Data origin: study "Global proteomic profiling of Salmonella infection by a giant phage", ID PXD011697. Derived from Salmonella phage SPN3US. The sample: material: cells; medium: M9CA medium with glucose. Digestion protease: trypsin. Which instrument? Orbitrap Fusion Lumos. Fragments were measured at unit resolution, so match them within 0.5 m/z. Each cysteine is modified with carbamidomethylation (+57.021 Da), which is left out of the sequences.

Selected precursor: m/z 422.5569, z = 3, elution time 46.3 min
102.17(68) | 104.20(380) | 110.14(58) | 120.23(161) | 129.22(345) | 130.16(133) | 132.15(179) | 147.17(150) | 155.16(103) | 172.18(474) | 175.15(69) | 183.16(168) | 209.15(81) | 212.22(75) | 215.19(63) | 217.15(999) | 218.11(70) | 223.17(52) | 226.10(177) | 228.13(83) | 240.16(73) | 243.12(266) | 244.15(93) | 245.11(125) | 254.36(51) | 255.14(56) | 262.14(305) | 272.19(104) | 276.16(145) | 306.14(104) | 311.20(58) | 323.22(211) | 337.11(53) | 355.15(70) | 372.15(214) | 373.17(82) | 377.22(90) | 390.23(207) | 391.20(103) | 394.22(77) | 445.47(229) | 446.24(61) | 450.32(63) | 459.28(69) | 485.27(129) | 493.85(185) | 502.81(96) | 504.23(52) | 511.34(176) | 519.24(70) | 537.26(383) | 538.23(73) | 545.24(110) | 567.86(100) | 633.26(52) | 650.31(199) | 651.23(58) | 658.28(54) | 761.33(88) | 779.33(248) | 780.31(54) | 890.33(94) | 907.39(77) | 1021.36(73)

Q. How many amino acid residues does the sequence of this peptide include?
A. Length: 10 residues.

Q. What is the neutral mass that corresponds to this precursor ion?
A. The neutral mass is 1264.649 Da, from (m/z − 1.00728) × 3.

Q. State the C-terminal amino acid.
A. Lysine, symbol K.

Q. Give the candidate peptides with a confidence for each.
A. MINQEIFKDK (near certain, 99%)

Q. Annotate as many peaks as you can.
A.
- a2, 217.15
- y4, 537.26
- immonium M, 104.20
- y1-H2O, 129.22
- y2, 262.14
- y6, 779.33
- y3-H2O, 372.15
- y3, 390.23
- y5, 650.31
- b8-H2O 2+, 493.85
- y8 2+, 511.34
- y1, 147.17
- b2, 245.11
- y9 2+, 567.86
- y7, 907.39
- y8, 1021.36
- y4 13C, 538.23
- y4-H2O, 519.24
- y5 13C, 651.23
- y6 13C, 780.31

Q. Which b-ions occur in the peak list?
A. b2.

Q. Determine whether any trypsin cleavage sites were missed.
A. Yes; the enzyme missed 1, after K8.

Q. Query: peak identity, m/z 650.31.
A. Identity of m/z 650.31: y5 - the last 5 residues (IFKDK), charge 1+.

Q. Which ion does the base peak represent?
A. The signal at m/z 217.15 is annotated a2: the first 2 residues (MI), charge 1+, minus CO.